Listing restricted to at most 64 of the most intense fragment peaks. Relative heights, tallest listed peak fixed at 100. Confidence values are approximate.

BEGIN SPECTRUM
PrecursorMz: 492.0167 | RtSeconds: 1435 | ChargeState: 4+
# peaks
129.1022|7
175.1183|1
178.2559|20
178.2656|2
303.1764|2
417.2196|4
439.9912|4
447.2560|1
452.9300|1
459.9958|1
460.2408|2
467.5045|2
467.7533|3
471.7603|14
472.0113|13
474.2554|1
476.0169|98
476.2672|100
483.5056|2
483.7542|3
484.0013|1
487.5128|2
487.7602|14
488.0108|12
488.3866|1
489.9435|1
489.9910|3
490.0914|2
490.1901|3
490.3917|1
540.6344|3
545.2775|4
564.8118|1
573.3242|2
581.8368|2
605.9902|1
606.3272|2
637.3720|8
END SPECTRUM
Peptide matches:
1) KREGYERLLKM[+15.9949]QNQR (90%)
Modifications: oxidation on M11; Elemental formula: C82H141N29O25S; Theoretical neutral mass: 1964.0374 Da; Cleavages seen: 7 of 14; Observed mass: 1964.038 Da; Order not shown by the fragments: K1-R7
Fragment matches:
476.2672  prec-CH4SO^4 isotope
476.0169  prec-CH4SO^4
487.7602  prec-NH3^4
488.0108  prec-NH3^4 isotope
637.3720  b(10)^2
417.2196  y(3)
545.2775  y(4)
487.5128  prec-H2O^4
573.3242  b(9)^2
303.1764  y(2)
460.2408  b(7)^2
175.1183  y(1)
564.8118  b(9)-NH3^2

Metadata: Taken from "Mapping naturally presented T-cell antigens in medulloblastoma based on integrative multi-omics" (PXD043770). Sample origin: Homo sapiens. No enzymatic digestion preceded the measurement of these peptides. Tandem mass spectra were obtained on Orbitrap Fusion Lumos by means of HCD fragmentation.